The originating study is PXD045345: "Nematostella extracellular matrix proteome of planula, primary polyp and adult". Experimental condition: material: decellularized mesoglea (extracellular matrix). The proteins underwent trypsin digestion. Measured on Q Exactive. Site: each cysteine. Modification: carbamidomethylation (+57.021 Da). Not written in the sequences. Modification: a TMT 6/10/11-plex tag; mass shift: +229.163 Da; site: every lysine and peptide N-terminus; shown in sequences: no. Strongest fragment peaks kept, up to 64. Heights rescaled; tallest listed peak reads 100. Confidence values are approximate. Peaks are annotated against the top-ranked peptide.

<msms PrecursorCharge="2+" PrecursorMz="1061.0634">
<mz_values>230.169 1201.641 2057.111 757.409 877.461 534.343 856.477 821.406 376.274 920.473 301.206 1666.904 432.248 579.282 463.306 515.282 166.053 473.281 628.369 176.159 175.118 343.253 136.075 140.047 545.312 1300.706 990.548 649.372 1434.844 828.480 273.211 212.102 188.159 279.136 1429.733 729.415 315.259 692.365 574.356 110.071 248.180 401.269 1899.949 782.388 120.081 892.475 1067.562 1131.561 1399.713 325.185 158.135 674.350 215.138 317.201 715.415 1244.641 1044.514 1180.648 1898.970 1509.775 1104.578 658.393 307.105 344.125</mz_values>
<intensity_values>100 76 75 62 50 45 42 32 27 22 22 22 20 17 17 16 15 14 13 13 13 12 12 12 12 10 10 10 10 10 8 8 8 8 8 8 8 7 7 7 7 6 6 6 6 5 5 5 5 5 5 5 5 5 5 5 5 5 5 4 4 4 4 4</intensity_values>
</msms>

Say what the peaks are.
y1 +K = 376.27; y2 +S = 463.31; y3 +A = 534.34; y4 +D = 649.37; y6 +PM = 877.46; y7 +L = 990.55; y8 +N = 1104.58; y9 +P = 1201.64; y10 +V = 1300.71; b1 +A = 301.21; b2 +M = 432.25; b3 +M[Oxidation] = 579.28; b4 +I = 692.37; b5 +E = 821.41; b6 +V = 920.47; b8 +PN = 1131.56; b3-CH4SO = 515.28; b4-CH4SO = 628.37; b4-H2O = 674.35; b5-CH4SO = 757.41; b6-CH4SO = 856.48; b9-CH4SO = 1180.65; a1 = 273.21; a6 = 892.48; internal PNL = 325.19; internal PMD = 344.13; tag ion = 230.17

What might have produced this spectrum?
AMM[Oxidation]IEVPNLPMDASK
How sure: 0.98

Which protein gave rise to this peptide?
Probable glutamine--tRNA ligase (NEMVEDRAFT_v1g167786, A7S8N2), residues 587 to 601.

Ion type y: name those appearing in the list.
y1, y2, y3, y4, y6, y7, y8, y9 and y10.

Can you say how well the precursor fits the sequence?
Theory gives m/z 1061.0616; the error is then +1.7 ppm.

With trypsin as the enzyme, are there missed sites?
Missed cleavages: none.